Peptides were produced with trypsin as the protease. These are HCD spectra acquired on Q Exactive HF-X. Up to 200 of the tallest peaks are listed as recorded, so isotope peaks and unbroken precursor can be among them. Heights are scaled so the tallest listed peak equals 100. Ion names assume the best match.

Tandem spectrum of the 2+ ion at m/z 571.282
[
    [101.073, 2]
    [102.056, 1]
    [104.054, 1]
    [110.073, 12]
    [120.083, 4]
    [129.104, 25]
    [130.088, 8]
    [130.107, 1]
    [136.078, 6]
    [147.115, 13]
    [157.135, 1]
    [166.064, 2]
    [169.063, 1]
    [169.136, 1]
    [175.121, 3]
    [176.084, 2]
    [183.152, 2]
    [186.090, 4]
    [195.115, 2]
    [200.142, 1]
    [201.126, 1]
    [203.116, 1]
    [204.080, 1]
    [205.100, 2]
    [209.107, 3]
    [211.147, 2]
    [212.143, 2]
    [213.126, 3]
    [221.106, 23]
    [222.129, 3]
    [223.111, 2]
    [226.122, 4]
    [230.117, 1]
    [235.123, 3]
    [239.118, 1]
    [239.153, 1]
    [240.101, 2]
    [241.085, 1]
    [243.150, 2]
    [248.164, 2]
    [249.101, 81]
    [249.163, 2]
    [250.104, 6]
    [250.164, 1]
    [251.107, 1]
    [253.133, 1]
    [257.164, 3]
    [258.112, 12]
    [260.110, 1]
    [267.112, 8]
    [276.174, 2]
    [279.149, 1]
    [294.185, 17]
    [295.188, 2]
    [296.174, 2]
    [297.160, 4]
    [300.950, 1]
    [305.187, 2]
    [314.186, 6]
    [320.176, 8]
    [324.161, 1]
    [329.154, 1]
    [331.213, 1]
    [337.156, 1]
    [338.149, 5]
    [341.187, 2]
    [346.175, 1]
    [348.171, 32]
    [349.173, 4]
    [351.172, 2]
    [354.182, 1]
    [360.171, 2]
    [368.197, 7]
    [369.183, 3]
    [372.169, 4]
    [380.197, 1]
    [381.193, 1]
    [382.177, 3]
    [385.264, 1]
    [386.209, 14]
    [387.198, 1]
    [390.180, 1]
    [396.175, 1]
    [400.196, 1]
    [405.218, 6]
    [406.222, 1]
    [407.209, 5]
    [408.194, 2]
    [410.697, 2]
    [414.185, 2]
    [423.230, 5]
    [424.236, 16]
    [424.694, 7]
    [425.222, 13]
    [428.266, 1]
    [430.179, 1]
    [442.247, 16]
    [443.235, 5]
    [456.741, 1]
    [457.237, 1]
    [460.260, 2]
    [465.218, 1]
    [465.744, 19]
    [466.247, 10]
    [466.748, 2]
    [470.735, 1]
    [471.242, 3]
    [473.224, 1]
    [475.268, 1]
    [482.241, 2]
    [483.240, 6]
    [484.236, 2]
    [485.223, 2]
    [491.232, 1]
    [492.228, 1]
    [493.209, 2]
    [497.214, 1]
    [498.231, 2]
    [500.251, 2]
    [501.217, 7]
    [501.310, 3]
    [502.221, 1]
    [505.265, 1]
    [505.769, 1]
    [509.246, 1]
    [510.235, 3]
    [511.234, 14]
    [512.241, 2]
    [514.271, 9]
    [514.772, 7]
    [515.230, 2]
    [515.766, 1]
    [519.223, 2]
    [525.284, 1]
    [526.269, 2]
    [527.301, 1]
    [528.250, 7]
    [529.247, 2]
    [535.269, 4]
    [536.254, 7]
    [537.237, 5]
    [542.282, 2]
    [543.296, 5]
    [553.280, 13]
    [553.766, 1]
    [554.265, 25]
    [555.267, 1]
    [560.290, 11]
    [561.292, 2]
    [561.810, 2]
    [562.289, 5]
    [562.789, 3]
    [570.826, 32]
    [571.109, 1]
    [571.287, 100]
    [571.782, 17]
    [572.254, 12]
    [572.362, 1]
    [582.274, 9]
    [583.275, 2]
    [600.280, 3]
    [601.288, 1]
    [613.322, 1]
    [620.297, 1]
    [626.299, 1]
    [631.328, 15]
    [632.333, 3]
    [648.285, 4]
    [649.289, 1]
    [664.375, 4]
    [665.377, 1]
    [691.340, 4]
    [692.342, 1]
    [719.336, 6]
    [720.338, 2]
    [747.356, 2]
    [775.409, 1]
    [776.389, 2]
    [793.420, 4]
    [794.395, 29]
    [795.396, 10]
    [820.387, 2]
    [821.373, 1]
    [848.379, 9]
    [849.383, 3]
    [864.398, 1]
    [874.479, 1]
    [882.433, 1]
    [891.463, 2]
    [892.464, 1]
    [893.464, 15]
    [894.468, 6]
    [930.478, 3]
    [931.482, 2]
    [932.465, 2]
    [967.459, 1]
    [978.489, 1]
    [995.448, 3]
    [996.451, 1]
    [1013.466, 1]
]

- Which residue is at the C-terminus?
  K, that is, lysine.

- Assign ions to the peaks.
  571.29,parent++
249.10,b2
348.17,b3
794.40,y6
129.10,y1-H2O
221.11,a2
294.19,y2
631.33,y5
893.46,y7
511.23,b4
147.12,y1
110.07,imm H
560.29,y4
795.40,y6 iso1
848.38,b7
582.27,b5
320.18,a3
130.09,y1-NH3
267.11,int. HE
424.69,b7++
501.22,int. YAHE
250.10,b2 iso1
719.34,b6
483.24,a4
405.22,y3-H2O
136.08,imm Y
894.47,y7 iso1
423.23,y3
338.15,int. AHE
120.08,imm F
349.17,b3 iso1
691.34,a6
372.17,int. YAH
209.11,int. AH
849.38,b7 iso1
632.33,y5 iso1
995.45,b8
471.24,int. HVYA
360.17,b6++
512.24,b4 iso1
485.22,int. AHEF
820.39,a7
295.19,y2 iso1
276.17,y2-H2O
561.29,y4 iso1
583.28,b5 iso1
720.34,b6 iso1
776.39,y6-H2O
101.07,imm Q
498.23,b8++
542.28,y4-H2O
414.19,int. HEF
102.06,imm E
406.22,y3-H2O iso1
502.22,int. YAHE iso1
996.45,b8 iso1
239.12,int. HE-CO
130.11,y1-H2O iso1
251.11,b2 iso2
967.46,a8
613.32,y5-H2O
396.18,int. HEF-H2O
515.77,y8++
692.34,a6 iso1

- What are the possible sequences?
  1. [Gln->pyro-Glu]-QHVYAHEFK: secure

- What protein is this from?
  UTP--glucose-1-phosphate uridylyltransferase (galU, A0AB35FY88, Leuconostoc gelidum), residues 241 to 249 (not unique: other genes encoding it, 1).

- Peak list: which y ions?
  y1, y2, y3, y4, y5, y6, y7 and y8.